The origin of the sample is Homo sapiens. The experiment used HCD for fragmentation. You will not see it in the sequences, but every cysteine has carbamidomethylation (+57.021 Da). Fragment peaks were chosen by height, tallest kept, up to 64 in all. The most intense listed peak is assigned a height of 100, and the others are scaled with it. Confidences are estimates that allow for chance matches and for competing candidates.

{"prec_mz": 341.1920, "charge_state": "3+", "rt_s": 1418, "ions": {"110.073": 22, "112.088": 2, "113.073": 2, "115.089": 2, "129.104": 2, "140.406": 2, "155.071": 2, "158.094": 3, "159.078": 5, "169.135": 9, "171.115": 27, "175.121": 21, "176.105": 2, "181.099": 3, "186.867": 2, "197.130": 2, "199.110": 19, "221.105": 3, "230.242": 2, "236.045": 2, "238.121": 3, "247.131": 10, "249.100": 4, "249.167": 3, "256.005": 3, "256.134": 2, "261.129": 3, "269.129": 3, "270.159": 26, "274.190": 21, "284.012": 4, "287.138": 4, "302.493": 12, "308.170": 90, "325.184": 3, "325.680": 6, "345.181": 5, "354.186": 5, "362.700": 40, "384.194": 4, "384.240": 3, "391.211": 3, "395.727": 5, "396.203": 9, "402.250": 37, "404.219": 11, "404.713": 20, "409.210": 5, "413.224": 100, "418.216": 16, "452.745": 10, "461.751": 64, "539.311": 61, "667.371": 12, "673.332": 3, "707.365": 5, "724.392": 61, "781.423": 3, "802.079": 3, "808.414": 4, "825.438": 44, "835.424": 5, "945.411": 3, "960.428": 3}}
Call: VPTGQHQVR 0.99
Molecular formula: C43H72N16O13; Calculated mass: 1020.5465 Da; Bond coverage: 8 of 8; Protein: Vascular endothelial growth factor B (VEGFB, P49765); Protein's organism: Homo sapiens; Observed mass: 1020.554 Da; Order taken from the database: none
What each peak is:
110.073  imm H
112.088  imm R-NH3
158.094  y1-NH3
159.078  internal TG
169.135  a2
171.115  internal PT-CO
175.121  y1
181.099  internal PT-H2O
197.130  b2
199.110  internal PT
238.121  internal PTG-H2O
256.134  internal PTG
269.129  internal TGQ-H2O
270.159  y4 2+
274.190  y2
287.138  internal TGQ
308.170  y8 3+
354.186  y6-NH3 2+
362.700  y6 2+
384.194  internal PTGQ
384.240  y3-H2O
402.250  y3
404.219  y7-H2O 2+
404.713  y7-NH3 2+
413.224  y7 2+
452.745  y8-H2O 2+
461.751  y8 2+
539.311  y4
667.371  y5
707.365  y6-NH3
724.392  y6
808.414  y7-NH3
825.438  y7